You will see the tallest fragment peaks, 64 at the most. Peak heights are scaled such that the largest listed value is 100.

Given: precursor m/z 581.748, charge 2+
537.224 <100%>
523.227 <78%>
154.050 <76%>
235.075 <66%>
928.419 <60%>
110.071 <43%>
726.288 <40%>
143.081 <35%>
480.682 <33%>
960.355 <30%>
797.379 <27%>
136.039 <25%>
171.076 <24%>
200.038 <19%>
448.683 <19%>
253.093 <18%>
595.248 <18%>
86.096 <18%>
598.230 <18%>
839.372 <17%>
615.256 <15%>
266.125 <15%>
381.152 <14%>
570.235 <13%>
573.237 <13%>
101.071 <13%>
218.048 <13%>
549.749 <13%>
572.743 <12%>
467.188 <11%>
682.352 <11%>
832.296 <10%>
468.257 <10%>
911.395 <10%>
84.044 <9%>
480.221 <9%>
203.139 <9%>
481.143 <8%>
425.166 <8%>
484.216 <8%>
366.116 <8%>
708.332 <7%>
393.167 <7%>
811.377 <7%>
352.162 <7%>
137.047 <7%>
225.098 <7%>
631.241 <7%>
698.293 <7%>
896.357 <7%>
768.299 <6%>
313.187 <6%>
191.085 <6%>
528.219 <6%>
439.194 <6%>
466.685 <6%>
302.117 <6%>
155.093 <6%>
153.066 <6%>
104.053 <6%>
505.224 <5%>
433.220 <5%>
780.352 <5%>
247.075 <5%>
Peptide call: SM[Oxidation]MDVDHQIA 0.99
Molecular formula: C46H75N13O18S2 | Calculated mass: 1161.4794 Da | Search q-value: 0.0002 | Protein: T-complex protein 1 subunit epsilon (CCT5, P48643) | Protein positions: 79-88 | Measured neutral mass: 1161.481 Da
Explained peaks:
mz,ion
537.224,b9++
235.075,b2
928.419,y8
110.071,imm H
480.682,b8++
960.355,b8
797.379,y7
171.076,b2-CH4SO
253.093,int. DH
86.096,imm L/I
266.125,int. HQ
381.152,int. DHQ
573.237,prec-NH3++
101.071,imm Q
549.749,prec-CH4SO++
572.743,prec-H2O++
467.188,int. DVDH
682.352,y6
832.296,b7
468.257,y4
911.395,y8-NH3
84.044,imm Q-NH3
480.221,int. VDHQ
203.139,y2
481.143,b4
366.116,b3
352.162,int. VDH
225.098,int. DH-CO
631.241,b6-CH4SO
896.357,b8-CH4SO
768.299,b7-CH4SO
313.187,y3-H2O
528.219,b9-H2O++
302.117,b3-CH4SO
104.053,imm M
780.352,y7-NH3
247.075,int. MD

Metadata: The sample was prepared from Homo sapiens. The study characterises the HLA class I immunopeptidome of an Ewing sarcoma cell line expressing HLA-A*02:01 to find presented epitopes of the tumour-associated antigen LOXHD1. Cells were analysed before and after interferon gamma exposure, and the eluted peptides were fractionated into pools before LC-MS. Recorded for this sample: run type: fraction series; strain: SK-N-MC expressing HLA-A*02:01; material: cells; health: Ewing sarcoma; treatment: interferon gamma; dose: 100 IU/mL; time: 24 h; extract: HLA class I peptides (bb7.2 immunoprecipitation); fraction: 6. The peptides were measured without protease digestion. MS instrument: Orbitrap Fusion | fragmentation: HCD.